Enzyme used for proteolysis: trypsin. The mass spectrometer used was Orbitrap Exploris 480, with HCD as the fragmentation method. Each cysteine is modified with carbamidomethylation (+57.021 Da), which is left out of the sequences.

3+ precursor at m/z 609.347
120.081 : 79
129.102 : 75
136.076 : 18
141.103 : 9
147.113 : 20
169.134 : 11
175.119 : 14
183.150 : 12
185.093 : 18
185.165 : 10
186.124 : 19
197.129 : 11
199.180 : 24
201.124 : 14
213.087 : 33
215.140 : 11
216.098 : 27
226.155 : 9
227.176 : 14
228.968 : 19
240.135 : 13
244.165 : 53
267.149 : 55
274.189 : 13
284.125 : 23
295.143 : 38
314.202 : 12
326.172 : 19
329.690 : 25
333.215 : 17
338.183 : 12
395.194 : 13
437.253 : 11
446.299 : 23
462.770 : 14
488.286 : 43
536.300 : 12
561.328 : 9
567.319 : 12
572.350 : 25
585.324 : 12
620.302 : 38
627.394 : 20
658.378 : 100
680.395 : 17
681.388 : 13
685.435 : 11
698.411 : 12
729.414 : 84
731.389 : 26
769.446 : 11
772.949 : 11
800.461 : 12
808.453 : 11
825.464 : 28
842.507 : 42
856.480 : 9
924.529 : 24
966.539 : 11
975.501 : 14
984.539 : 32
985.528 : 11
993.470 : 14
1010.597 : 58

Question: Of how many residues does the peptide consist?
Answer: 17 residues.

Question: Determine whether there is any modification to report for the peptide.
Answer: No, nothing to report.

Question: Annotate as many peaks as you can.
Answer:
147.113,y1 +K
333.215,y3 +SV
446.299,y4 +L
561.328,y5 +D
658.378,y6 +P
329.690,y6^2
729.414,y7 +A
842.507,y8 +I
585.324,b5
698.411,b6 +L
769.446,b7 +A
856.480,b8 +S
984.539,b9 +Q
129.102,y1-H2O
215.140,y4-NH3^2
825.464,y8-NH3
240.135,b2-H2O
567.319,b5-H2O
680.395,b6-H2O
681.388,b6-NH3
966.539,b9-H2O
284.125,internal APD
326.172,internal PDL

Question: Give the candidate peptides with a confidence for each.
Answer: EKVLDLASQIAPDLSVK (high)